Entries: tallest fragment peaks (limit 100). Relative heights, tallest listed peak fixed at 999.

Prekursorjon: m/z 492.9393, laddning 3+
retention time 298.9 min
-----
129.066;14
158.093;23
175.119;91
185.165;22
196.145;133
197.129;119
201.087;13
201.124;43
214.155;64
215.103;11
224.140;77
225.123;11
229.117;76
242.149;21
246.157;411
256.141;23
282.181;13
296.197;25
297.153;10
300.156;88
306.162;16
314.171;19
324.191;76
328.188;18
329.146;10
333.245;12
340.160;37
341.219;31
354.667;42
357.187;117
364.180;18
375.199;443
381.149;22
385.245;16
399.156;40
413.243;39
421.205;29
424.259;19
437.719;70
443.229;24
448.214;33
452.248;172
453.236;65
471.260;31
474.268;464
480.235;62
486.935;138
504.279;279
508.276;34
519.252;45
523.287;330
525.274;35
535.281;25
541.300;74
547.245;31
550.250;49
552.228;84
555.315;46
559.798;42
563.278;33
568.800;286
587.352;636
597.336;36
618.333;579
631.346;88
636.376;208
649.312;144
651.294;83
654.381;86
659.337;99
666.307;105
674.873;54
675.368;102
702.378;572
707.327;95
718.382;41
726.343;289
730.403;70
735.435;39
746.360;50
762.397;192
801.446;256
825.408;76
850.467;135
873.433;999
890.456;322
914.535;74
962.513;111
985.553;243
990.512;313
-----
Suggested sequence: QLVEALVDLVEAR + a sodium ion in place of a proton (+21.982 Da) (site open), probability 0.90
Protein match: Pyrophosphate--fructose 6-phosphate 1-phosphotransferase (BN1205_067980, B9Q857)
Protein positions: 344-356
Protein's organism: Toxoplasma gondii
Measured neutral mass: 1475.796 Da
Interpreted peaks:
- 158.093: y1-17
- 175.119: y1
- 201.087: int. EA
- 201.124: int. DL-28
- 214.155: a2
- 215.103: int. VD
- 224.140: b2-18
- 225.123: b2-17
- 229.117: int. DL
- 242.149: b2
- 246.157: y2
- 300.156: int. VEA
- 324.191: b3-17
- 328.188: int. LVD
- 341.219: b3
- 357.187: y3-18
- 375.199: y3
- 474.268: y4
- 486.935: prec-18^3+
- 535.281: a5
- 559.798: y10-18^2+
- 563.278: b5
- 568.800: y10^2+
- 587.352: y5
- 618.333: y11^2+
- 659.337: b6-17
- 674.873: y12^2+
- 702.378: y6
- 801.446: y7
- 873.433: b8-17
- 890.456: b8
- 914.535: y8
- 985.553: y9

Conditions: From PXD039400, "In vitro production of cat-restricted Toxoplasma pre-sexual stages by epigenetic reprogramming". Species in the dataset: Homo sapiens and Toxoplasma gondii RH. Conditions of this sample: strain: RH AP2XII-1 mAID / AP2XI-2 mAID; material: infected human foreskin fibroblast cells; genotype: AP2XII-1 and AP2XI-2 conditional double knockdown (auxin-inducible degron); treatment: indole-3-acetic acid (AP2 depletion); time: 48 h; medium: DMEM with 10% fetal bovine serum. For digestion, trypsin was used. Acquired on Q Exactive HF.